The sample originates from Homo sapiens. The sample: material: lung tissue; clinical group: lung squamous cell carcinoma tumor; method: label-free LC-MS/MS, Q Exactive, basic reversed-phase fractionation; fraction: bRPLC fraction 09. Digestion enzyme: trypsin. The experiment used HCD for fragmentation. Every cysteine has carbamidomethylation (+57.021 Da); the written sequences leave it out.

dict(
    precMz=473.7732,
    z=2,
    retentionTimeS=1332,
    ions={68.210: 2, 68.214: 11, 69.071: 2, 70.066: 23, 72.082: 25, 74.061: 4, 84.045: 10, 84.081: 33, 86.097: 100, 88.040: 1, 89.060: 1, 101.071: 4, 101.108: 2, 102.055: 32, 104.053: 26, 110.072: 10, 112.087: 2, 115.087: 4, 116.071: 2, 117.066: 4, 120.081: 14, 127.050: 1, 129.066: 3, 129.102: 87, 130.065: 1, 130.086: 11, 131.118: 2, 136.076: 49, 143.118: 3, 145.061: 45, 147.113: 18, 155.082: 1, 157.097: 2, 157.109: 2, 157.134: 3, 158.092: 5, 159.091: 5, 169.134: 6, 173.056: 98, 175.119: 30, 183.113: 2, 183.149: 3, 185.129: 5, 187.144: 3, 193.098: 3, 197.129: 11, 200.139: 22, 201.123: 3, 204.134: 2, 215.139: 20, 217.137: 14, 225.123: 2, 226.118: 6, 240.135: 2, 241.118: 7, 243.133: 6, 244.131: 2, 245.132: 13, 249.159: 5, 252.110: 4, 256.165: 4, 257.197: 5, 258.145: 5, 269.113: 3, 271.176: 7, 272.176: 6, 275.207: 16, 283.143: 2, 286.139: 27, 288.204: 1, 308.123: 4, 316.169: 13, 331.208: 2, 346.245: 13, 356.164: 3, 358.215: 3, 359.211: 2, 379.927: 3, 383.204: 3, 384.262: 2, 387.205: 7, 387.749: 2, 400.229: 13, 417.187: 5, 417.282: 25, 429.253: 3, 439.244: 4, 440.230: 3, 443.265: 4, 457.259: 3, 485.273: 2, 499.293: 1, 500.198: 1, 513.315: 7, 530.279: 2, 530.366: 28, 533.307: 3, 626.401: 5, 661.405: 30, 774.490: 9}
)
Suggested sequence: (+43.01)-EIMLAAKK (high)
Modified residues: carbamylation on the N-terminus | Elemental formula: C41H75N11O12S | Calculated monoisotopic mass: 945.5317 Da | Intensity explained: 66% | Organism: Homo sapiens | Observed mass: 945.532 Da
Fragment annotation:
| m/z | ion |
|---|---|
| 84.045 | imm E-H2O |
| 84.081 | imm K-NH3 |
| 86.097 | imm L/I |
| 101.108 | imm K |
| 102.055 | imm E |
| 104.053 | imm M |
| 129.102 | y1-H2O |
| 130.086 | y1-NH3 |
| 145.061 | a1 |
| 147.113 | y1 |
| 157.134 | internal LA-CO |
| 173.056 | b1 |
| 185.129 | internal LA |
| 200.139 | internal AK |
| 217.137 | internal IM-CO |
| 245.132 | internal IM |
| 256.165 | internal LAA |
| 257.197 | y2-H2O |
| 258.145 | a2 |
| 271.176 | internal AAK |
| 275.207 | y2 |
| 286.139 | b2 |
| 316.169 | internal MLA |
| 331.208 | y6++ |
| 346.245 | y3 |
| 358.215 | internal IML |
| 384.262 | internal LAAK |
| 387.205 | internal MLAA |
| 387.749 | y7++ |
| 417.282 | y4 |
| 429.253 | internal IMLA |
| 530.366 | y5 |
| 661.405 | y6 |
| 774.490 | y7 |